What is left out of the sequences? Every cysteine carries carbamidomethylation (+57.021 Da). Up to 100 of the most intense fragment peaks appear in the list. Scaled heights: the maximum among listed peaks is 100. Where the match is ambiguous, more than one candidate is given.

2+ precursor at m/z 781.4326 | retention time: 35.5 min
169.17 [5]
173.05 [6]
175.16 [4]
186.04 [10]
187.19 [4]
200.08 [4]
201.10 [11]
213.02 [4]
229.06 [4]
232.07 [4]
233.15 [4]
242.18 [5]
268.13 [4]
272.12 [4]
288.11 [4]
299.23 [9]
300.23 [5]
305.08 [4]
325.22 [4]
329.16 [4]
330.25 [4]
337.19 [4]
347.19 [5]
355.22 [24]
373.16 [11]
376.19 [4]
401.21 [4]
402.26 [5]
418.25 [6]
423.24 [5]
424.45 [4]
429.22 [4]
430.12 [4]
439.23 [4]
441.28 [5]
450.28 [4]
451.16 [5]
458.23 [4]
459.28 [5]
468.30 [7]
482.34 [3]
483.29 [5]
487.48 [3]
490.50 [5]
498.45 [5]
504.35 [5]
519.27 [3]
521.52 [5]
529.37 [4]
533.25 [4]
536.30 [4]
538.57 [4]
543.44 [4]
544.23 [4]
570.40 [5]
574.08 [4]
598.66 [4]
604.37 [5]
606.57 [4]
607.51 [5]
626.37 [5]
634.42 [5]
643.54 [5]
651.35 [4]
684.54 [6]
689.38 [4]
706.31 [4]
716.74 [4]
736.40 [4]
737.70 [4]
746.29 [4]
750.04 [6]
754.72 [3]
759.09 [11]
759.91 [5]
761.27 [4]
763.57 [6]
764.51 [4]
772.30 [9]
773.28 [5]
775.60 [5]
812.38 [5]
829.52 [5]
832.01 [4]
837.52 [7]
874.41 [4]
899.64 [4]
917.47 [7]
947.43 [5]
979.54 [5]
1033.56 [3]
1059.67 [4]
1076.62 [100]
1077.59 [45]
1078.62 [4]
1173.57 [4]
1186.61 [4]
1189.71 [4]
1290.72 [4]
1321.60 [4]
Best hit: SLATIPAAGETVYLR
Conf.: 99%
Modifications: none
Formula: C70H116N18O22
Mass error: -0.3 ppm
Intensity explained: 41%
Cleavages seen: 10 of 14
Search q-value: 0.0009
Observed mass: 1560.851 Da
Residues the ladder does not order: S1-L2, G9-E10, T11-V12
Fragment annotation: 175.16 = y1+ +R, 288.11 = y2+ +L, 451.16 = y3+ +Y, 651.35 = y5+ +TV, 837.52 = y7+ +GE, 979.54 = y9+ +AA, 1076.62 = y10+ +P, 1189.71 = y11+ +I, 1290.72 = y12+ +T, 201.10 = b2+ +SL, 272.12 = b3+ +A, 373.16 = b4+ +T, 355.22 = b4-H2O+, 468.30 = b5-H2O+, 173.05 = a2+, 458.23 = a5+, 772.30 = precursor-H2O++, 1077.59 = y10+ M+1

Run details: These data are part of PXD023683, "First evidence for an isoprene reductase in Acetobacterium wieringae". Conditions of this sample: organism: enrichment culture (Acetobacterium wieringae and Comamonas sp.); material: cells; medium: H2/bicarbonate minimal medium; treatment: isoprene; time: 10 days. Protease: trypsin. Precursors were fragmented using HCD; instrument: Orbitrap Fusion Lumos. Expect fragment mass errors of up to 0.5 m/z.